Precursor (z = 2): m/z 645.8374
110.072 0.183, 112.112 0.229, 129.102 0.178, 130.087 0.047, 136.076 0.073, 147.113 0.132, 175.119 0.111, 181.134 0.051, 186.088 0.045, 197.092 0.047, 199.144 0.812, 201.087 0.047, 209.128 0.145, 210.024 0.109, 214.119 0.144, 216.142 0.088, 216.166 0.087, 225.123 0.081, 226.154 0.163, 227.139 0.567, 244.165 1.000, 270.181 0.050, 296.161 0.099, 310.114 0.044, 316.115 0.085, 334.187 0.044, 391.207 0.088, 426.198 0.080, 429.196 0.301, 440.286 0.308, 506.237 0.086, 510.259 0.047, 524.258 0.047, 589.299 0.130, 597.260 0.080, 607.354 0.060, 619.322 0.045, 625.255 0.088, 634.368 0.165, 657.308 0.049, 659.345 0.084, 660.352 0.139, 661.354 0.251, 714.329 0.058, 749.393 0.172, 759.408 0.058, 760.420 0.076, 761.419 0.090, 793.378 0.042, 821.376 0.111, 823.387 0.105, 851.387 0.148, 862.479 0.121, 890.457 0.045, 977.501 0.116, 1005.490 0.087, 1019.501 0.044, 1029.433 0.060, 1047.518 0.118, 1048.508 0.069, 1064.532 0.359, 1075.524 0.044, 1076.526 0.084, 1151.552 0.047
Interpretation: (+26.02)-ISSDLDGHPVPK (confidence 45%)
Peak identities: 147.113 [y1], 244.165 [y2], 440.286 [y4], 634.368 [y6], 749.393 [y7], 862.479 [y8], 977.501 [y9], 1064.532 [y10], 227.139 [b2], 429.196 [b4], 657.308 [b6], 714.329 [b7], 851.387 [b8], 426.198 [b8²⁺], 1047.518 [b10], 524.258 [b10²⁺], 129.102 [y1-H2O], 130.087 [y1-NH3], 226.154 [y2-H2O], 209.128 [b2-H2O], 296.161 [b3-H2O], 112.112 [a1], 199.144 [a2], 310.114 [internal DGH], 334.187 [internal HPV], 391.207 [internal GHPV], 110.072 [immonium H]

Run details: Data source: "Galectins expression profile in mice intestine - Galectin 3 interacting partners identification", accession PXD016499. Sample origin: Mus musculus. Sample details: strain: C57BL/6; material: jejunum enterocytes. The peptides come from proteins digested with trypsin. Fragmentation was carried out by HCD.